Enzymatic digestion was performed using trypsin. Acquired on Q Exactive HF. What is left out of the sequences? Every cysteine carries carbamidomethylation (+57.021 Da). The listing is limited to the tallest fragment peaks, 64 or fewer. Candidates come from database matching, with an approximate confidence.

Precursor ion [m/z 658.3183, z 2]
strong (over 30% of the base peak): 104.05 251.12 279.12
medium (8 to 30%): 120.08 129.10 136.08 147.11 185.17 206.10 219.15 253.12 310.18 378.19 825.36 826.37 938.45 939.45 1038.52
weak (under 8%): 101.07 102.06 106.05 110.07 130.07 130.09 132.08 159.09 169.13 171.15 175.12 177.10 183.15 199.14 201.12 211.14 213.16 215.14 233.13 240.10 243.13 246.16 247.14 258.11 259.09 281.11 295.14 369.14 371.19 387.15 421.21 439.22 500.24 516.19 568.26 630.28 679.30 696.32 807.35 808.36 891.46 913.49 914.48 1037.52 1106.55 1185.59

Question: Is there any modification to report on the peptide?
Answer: No, none.

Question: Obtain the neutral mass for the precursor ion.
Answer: It is 1314.622 Da, since (m/z − 1.00728) × 2 gives that value.

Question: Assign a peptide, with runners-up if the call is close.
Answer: {"MFVLEQEEYK": "99%"}

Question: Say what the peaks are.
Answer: 147.11 [y1] | 310.18 [y2] | 439.22 [y3] | 568.26 [y4] | 696.32 [y5] | 825.36 [y6] | 938.45 [y7] | 1037.52 [y8] | 279.12 [b2] | 378.19 [b3] | 129.10 [y1-H2O] | 130.09 [y1-NH3] | 421.21 [y3-H2O] | 679.30 [y5-NH3] | 807.35 [y6-H2O] | 251.12 [a2] | 185.17 [internal-VL-CO] | 213.16 [internal-VL] | 215.14 [internal-LE-CO] | 219.15 [internal-FV-CO] | 240.10 [internal-EQ-H2O] | 243.13 [internal-LE] | 247.14 [internal-FV] | 258.11 [internal-EQ] | 259.09 [internal-EE] | 369.14 [internal-EQE-H2O] | 371.19 [internal-LEQ] | 387.15 [internal-EQE] | 500.24 [internal-LEQE] | 516.19 [internal-EQEE] | 101.07 [imm Q] | 102.06 [imm E] | 104.05 [imm M] | 120.08 [imm F] | 136.08 [imm Y]

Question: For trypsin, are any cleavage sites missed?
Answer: Count: 0.

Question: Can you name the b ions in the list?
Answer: b2 and b3.

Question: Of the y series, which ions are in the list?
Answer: y1, y2, y3, y4, y5, y6, y7 and y8.

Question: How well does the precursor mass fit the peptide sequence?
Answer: With a calculated m/z of 658.3156, the error comes to +4.1 ppm.